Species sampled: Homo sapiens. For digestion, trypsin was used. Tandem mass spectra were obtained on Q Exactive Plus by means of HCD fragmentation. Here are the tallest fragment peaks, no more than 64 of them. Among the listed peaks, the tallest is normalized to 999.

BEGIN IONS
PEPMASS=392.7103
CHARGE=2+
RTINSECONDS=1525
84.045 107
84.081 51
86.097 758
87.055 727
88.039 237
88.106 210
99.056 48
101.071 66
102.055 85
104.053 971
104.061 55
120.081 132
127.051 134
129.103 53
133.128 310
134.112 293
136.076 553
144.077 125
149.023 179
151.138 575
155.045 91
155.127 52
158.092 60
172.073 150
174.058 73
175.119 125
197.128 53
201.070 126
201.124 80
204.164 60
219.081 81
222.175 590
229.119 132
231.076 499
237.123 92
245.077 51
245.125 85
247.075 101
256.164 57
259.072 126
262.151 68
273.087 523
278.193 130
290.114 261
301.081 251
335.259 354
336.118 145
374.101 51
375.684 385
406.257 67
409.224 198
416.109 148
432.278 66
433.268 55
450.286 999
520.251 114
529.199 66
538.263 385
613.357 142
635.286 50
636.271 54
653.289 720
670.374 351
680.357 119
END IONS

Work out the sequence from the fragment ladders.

The precursor appears at m/z 392.7103 with charge 2+; its neutral mass is 783.406 Da.

The y ladder begins at 19.018 (water plus a proton) and is read from the C-terminus:
y1 151.138: +132.120 = K(+4.03)
y2 222.175: +71.037 = A
y3 335.259: +113.084 = L/I
y4 450.286: +115.027 = D
y5 613.357: +163.071 = Y
y6 670.374: +57.017 = G
MH+ exceeds the last y ion by 114.04, corresponding to N

The sequence assigned to this spectrum is NGYDLAK(+4), and its computed mass is 783.406 Da. The masses do not tell L from I, so that choice is not read from the ladders.

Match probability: 99%
Fragment matches: y1 +K(+4) at 151.138, y2 +A at 222.175, y3 +L at 335.259, y4 +D at 450.286, y5 +Y at 613.357, y6 +G at 670.374, b2 +NG at 172.073, y1-H2O at 133.128, y1-NH3 at 134.112, y2-H2O at 204.164, y4-H2O at 432.278, b2-NH3 at 155.045, a1 at 87.055, a2 at 144.077, internal-DL-CO at 201.124, internal-DL at 229.119, internal-GYD at 336.118, imm(L/I) at 86.097, imm(D) at 88.039, imm(Y) at 136.076